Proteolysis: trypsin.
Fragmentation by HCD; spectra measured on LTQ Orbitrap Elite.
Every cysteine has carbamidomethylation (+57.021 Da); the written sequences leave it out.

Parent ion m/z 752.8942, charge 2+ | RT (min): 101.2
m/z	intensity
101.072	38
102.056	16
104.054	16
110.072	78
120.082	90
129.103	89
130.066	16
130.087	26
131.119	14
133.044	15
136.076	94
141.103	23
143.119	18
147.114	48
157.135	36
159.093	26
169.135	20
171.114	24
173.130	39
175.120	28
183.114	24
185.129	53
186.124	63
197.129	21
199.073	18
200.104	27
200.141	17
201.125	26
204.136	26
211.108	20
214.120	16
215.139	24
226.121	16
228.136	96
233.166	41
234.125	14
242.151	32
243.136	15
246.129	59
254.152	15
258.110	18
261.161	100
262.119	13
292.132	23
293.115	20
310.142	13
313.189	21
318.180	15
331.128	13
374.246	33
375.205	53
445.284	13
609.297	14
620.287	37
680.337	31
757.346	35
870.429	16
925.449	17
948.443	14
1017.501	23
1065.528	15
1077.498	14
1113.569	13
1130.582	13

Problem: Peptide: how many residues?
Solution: 13 residues.

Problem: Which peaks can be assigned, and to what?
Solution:
261.161	y2
228.136	b2
120.082	imm(F)
129.103	y1-H2O
110.072	imm(H)
375.205	b3
147.114	y1
620.287	y6
757.346	y7
374.246	int. LFL
130.087	y1-NH3
1017.501	y9
211.108	b2-NH3
200.141	a2
104.054	imm(M)
870.429	y8
1130.582	y10

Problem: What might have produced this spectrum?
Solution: INFLFLHGNGMNK
Conf.: firm
Lower-ranked matches: nothing close

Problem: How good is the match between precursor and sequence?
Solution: The error is +5.4 ppm, given a calculated m/z of 752.8901.